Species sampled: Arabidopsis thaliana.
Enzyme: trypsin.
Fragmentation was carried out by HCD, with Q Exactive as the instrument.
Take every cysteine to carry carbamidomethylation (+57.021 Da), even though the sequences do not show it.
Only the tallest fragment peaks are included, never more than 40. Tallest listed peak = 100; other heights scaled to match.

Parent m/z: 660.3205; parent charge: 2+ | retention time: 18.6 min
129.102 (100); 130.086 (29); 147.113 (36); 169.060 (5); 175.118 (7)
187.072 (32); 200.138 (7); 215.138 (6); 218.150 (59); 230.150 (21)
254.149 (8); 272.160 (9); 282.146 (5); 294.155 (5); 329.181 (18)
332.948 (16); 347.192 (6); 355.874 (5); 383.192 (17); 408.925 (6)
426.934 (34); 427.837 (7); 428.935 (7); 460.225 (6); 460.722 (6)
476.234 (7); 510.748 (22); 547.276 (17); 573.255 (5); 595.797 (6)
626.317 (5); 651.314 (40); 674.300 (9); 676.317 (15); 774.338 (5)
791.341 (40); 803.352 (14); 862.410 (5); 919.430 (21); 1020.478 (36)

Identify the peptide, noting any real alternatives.
* EGITKDEAEEAK - very high

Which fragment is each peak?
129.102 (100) [y1-H2O]; 130.086 (29) [y1-NH3]; 147.113 (36) [y1]; 169.060 (5) [b2-H2O]; 175.118 (7) [?]
187.072 (32) [b2]; 200.138 (7) [y2-H2O]; 215.138 (6) [int IT]; 218.150 (59) [y2]; 230.150 (21) [int TK]
254.149 (8) [?]; 272.160 (9) [a3]; 282.146 (5) [b3-H2O]; 294.155 (5) [?]; 329.181 (18) [y3-H2O]
332.948 (16) [?]; 347.192 (6) [y3]; 355.874 (5) [?]; 383.192 (17) [b4-H2O]; 408.925 (6) [?]
426.934 (34) [?]; 427.837 (7) [?]; 428.935 (7) [?]; 460.225 (6) [y8^2]; 460.722 (6) [y8^2+i]
476.234 (7) [y4]; 510.748 (22) [y9^2]; 547.276 (17) [y5]; 573.255 (5) [?]; 595.797 (6) [y11^2]
626.317 (5) [b6-H2O]; 651.314 (40) [p-H2O^2]; 674.300 (9) [?]; 676.317 (15) [y6]; 774.338 (5) [?]
791.341 (40) [y7]; 803.352 (14) [?]; 862.410 (5) [?]; 919.430 (21) [y8]; 1020.478 (36) [y9]